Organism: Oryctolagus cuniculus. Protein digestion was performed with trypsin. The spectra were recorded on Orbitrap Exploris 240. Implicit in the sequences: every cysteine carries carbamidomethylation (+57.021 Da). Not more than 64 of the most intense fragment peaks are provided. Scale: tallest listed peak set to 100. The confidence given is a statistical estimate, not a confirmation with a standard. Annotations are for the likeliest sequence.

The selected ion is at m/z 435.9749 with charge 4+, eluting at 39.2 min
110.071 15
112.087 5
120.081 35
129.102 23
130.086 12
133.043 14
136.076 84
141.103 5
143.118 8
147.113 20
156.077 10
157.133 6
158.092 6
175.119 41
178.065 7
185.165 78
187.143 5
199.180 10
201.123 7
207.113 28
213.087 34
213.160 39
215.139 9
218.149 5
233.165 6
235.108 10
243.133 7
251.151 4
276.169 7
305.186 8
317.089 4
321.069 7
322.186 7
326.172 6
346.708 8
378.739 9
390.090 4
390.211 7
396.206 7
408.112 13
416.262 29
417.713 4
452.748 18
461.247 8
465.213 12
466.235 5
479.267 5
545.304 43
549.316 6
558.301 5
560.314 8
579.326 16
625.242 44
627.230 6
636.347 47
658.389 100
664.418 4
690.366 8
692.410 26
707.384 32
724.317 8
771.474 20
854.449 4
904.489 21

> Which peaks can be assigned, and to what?
147.113 is y(1) +K, 218.149 is y(2) +A, 305.186 is y(3) +S, 465.213 is y(4) +C, 625.242 is y(5) +C, 724.317 is y(6) +V, 579.326 is b(5), 692.410 is b(6) +L, 346.708 is b(6)++, 904.489 is b(8) +PD, 452.748 is b(8)++, 129.102 is y(1)-H2O, 130.086 is y(1)-NH3, 201.123 is y(2)-NH3, 664.418 is a(6), 326.172 is int. LPD, 110.071 is H immonium, 133.043 is C(cam) immonium

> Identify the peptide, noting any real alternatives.
KAHEILPDLVCCSAK, probability 99%